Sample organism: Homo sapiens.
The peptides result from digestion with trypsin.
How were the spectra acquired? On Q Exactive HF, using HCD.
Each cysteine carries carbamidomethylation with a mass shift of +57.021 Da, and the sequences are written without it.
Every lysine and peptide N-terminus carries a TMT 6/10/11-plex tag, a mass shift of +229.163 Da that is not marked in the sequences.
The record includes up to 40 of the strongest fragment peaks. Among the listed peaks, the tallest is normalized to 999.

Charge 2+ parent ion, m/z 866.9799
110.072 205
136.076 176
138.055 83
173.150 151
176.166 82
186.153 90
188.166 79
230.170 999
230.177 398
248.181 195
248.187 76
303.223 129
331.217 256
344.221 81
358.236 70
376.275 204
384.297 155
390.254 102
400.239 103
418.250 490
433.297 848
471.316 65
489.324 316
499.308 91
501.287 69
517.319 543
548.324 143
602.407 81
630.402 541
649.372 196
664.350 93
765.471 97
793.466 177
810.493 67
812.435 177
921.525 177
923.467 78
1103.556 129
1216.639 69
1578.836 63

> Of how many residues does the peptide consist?
Length: 11 residues.

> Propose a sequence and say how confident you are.
TSVLYQYTDGK 99%

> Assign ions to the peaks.
mz,ion
230.17,intact tag
433.30,y2
517.32,b3
630.40,b4
418.25,b2
489.32,a3
331.22,b1
376.28,y1
649.37,y4
812.44,y5
793.47,b5
921.53,b6
136.08,imm Y
548.32,y3
303.22,a1
1103.56,y7
400.24,b2-H2O
390.25,a2
765.47,a5
499.31,b3-H2O
602.41,a4
923.47,y6-NH3
1216.64,y8

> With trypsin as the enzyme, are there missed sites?
Zero missed sites.